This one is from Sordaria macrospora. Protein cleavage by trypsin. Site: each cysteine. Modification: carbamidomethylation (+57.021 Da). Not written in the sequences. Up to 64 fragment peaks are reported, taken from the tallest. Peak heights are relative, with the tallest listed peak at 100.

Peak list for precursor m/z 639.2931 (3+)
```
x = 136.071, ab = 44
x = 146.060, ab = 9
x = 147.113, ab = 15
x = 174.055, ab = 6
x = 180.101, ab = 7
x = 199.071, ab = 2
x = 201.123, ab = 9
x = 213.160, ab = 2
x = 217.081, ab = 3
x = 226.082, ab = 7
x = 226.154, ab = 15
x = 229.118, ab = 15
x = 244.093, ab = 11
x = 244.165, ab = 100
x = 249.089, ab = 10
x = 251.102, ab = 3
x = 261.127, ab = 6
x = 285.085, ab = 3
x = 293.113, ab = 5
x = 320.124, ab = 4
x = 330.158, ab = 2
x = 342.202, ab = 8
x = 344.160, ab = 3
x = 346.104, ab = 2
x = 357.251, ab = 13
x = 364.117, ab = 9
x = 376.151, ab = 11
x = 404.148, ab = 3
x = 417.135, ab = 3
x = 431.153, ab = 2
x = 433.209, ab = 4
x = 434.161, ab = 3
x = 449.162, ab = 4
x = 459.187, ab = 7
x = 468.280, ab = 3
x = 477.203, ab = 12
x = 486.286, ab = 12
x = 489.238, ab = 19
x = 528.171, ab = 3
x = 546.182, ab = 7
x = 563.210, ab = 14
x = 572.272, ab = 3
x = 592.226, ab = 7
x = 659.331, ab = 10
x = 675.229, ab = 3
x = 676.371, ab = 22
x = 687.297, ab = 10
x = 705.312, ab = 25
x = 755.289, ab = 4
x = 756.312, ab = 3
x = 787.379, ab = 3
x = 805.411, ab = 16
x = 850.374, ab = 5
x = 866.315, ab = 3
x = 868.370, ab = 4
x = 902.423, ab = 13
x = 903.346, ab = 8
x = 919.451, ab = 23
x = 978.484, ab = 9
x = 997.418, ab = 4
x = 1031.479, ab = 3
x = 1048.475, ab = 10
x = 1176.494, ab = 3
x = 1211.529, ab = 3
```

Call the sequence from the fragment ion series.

The neutral mass is 1914.857 Da for the 3+ precursor at m/z 639.2931.

y series, C-terminal residue first, counted from water plus a proton (19.018):
y1 147.113: +128.095 = K
y2 244.165: +97.052 = P
y3 357.251: +113.086 = L/I
y4 486.286: +129.035 = E
y5 676.371: +190.085 = W(+3.99)
y6 805.411: +129.040 = E
y7 919.451: +114.040 = N
From: last y ion; to: whole peptide (MH+); difference: 996.41 = a gap that this step does not resolve

Here is the b series, read from the N-terminus and starting from a proton (1.007):
b2 229.118: +228.111 = possibly D + L/I, or E + V, or M + P
b3 342.202: +113.084 = L/I
b4 489.238: +147.036 = M(+15.99)
b6 705.312: +216.074 = possibly D + T, or E + S
b7 868.370: +163.058 = Y
b8 997.418: +129.048 = E

These steps get as far as [gap 228.111]LM(ox)[gap 216.074]YENEW(kyn)ELPK, leaving the gaps open. Any L could be I.

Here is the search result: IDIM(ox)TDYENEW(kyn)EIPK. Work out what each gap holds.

The gap of 228.111 is ID, calculated 228.111.
The gap of 216.074 is TD, calculated 216.075.
Total: 1914.856 Da calculated, 1914.857 Da from the precursor.

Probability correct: 90%
Fragment annotation: y1 at 147.113 | int TD-H2O at 199.071 | a2 at 201.123 | int TD at 217.081 | int EN-H2O at 226.082 | y2-H2O at 226.154 | b2 at 229.118 | int EN at 244.093 | y2 at 244.165 | int M(ox)T at 249.089 | int IM(ox) at 261.127 | int YE at 293.113 | int EW(kyn) at 320.124 | b3 at 342.202 | int M(ox)TD-H2O at 346.104 | y3 at 357.251 | int M(ox)TD at 364.117 | int DIM(ox) at 376.151 | int W(kyn)EI at 433.209 | y4-H2O at 468.280 | int DIM(ox)T at 477.203 | y4 at 486.286 | b4 at 489.238 | int ENEW(kyn) at 563.210 | b5-H2O at 572.272 | y5-NH3 at 659.331 | y5 at 676.371 | b6-H2O at 687.297 | b6 at 705.312 | y6 at 805.411 | b7-H2O at 850.374 | b7 at 868.370 | y7-NH3 at 902.423 | y7 at 919.451 | b8 at 997.418 | y8-NH3 at 1031.479